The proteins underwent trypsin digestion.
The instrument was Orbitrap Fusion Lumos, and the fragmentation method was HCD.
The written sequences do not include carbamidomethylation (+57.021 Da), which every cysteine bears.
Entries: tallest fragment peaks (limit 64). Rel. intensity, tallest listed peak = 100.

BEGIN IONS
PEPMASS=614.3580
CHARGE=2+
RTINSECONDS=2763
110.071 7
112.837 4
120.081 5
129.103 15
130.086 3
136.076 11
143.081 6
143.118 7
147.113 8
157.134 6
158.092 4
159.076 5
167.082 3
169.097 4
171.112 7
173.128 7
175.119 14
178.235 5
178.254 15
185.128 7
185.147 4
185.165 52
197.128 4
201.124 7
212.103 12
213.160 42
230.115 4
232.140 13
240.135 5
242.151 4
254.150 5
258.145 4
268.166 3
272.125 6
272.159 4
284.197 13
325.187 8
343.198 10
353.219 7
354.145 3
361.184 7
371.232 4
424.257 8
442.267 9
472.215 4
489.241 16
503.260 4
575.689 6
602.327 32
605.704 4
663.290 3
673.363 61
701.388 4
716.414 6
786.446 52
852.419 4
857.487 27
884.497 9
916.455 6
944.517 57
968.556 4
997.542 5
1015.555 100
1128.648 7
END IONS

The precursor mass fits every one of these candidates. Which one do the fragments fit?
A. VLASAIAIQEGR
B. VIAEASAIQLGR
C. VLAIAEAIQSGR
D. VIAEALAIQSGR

The answer is A. The number of matched b and y ions is 15 for A, 7 for B, 7 for C and 7 for D.

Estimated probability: 99%
Annotated peaks:
- y10, 1015.555
- y6, 673.363
- y9, 944.517
- a2, 185.165
- y7, 786.446
- b2, 213.160
- y5, 602.327
- y8, 857.487
- y4, 489.241
- y1, 175.119
- y2, 232.140
- b3, 284.197
- int(ASA-18), 212.103
- int(LASA), 343.198
- b5, 442.267
- b5-18, 424.257
- int(LA), 185.128
- y11, 1128.648
- b4-18, 353.219
- y3, 361.184
- int(LA-28), 157.134
- y10-18, 997.542
- int(AS), 159.076
- int(LAS-18), 254.150
- y4-17, 472.215
- int(ASA), 230.115
- y1-17, 158.092
- int(IQ), 242.151
- b4, 371.232
- int(LAS), 272.159